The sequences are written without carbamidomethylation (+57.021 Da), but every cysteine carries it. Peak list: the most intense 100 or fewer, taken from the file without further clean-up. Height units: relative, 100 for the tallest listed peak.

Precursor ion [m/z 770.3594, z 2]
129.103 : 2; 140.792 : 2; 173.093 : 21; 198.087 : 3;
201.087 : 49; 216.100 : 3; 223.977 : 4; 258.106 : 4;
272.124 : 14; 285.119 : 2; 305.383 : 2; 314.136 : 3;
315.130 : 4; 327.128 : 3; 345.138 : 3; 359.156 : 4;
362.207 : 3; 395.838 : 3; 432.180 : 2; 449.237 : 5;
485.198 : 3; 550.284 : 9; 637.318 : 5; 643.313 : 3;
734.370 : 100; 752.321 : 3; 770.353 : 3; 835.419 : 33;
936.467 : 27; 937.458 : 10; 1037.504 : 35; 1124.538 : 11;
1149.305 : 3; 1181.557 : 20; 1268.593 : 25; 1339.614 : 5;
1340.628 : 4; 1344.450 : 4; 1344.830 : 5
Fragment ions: 362.207 y3 +SQK | 449.237 y4 +S | 550.284 y5 +T | 637.318 y6 +S | 734.370 y7 +P | 835.419 y8 +T | 936.467 y9 +T | 1037.504 y10 +T | 1124.538 y11 +S | 1181.557 y12 +G | 1268.593 y13 +S | 1339.614 y14 +A | 201.087 b2 +AE | 272.124 b3 +A | 359.156 b4 +S | 129.103 y1-H2O | 485.198 b6-H2O | 173.093 a2 | 198.087 internal SQ-H2O | 216.100 internal SQ | 1340.628 y14 isotope
Candidate peptides:
- AEASGSTTTPSTSSQK 0.99
Modified residues: none | Formula: C60H102N18O29 | Mass error: -1.1 ppm | Matched intensity: 86% | Order not shown by the fragments: A1-E2, S14-K16

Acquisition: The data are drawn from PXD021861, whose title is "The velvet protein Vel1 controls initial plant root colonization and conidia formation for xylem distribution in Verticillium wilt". Origin (species): Verticillium dahliae JR2. Sample conditions: strain: JR2; material: mycelium; medium: potato dextrose medium; time: 72 h growth; extract: GFP-Trap affinity pull-down. Enzyme used for proteolysis: trypsin. Run on Q Exactive HF. Fragment peaks have been charge-reduced to 1+ wherever their charge could be determined.